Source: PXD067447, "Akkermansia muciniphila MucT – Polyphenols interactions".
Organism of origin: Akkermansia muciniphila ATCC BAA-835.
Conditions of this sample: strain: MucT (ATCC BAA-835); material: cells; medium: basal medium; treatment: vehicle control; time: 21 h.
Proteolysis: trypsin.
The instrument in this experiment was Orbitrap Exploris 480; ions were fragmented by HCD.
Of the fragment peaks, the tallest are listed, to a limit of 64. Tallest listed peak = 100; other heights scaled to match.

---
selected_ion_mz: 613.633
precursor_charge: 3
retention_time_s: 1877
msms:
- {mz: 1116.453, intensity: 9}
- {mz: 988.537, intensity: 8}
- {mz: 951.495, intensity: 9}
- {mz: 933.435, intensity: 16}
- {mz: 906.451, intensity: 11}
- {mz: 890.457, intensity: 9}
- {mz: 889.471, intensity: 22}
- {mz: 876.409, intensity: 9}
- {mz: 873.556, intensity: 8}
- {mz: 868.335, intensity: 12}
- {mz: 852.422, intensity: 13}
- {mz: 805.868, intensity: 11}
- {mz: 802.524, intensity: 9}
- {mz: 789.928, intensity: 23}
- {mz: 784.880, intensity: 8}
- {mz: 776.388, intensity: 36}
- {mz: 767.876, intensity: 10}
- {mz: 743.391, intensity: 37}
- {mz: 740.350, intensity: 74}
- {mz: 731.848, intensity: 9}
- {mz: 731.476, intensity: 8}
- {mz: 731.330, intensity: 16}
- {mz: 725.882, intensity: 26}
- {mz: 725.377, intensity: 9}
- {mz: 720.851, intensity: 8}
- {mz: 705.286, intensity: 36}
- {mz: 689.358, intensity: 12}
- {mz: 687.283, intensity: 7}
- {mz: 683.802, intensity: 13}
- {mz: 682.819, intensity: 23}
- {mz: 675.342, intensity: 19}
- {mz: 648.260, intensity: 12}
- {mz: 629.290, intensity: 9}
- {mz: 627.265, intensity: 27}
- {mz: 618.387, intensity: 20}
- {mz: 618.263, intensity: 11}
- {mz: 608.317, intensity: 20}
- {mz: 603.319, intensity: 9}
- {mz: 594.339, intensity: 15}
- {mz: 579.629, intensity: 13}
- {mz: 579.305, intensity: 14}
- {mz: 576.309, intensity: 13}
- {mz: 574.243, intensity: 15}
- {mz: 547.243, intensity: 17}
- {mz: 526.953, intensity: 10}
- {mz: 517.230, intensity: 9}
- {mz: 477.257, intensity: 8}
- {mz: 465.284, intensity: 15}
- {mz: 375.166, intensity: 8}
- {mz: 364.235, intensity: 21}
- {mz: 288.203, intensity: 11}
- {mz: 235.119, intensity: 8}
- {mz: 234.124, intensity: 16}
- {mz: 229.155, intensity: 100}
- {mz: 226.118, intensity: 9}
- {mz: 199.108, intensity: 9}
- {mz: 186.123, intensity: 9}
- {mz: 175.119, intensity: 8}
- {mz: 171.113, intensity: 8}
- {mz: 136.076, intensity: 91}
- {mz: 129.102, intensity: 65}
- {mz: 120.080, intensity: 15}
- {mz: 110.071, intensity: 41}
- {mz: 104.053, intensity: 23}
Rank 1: LLHTFMYGGSEKDMPI
Match confidence: almost certain, 99%
Could also be: none found
PTMs: none | Share of listed intensity explained: 42% | Order not fixed by the main ion series: L1-H3, F5-M6, G9-E11, K12-D13, P15-I16
Annotated peaks: Imm-M = 104.053 | Imm-H = 110.071 | Imm-F = 120.080 | Imm-Y = 136.076 | y2 = 229.155 | b3 = 364.235 | b4 = 465.284 | b5-H2O = 594.339 | y5 = 603.319 | b6-H2O = 725.377 | b13-NH3 2+ = 731.848 | b13 2+ = 740.350 | b6 = 743.391 | b14 2+ = 805.868 | y8 = 876.409 | b7 = 906.451 | y9 = 933.435
Further peaks fit a co-eluting peptide: NFKAEVYVLTKEEGGR (3+, m/z 613.99): y1 = 175.119 | y6 = 675.342 | b6 = 689.358 | y7 = 776.388 | b7 = 852.422 | y8 = 889.471 | b8 = 951.495 | y9 = 988.537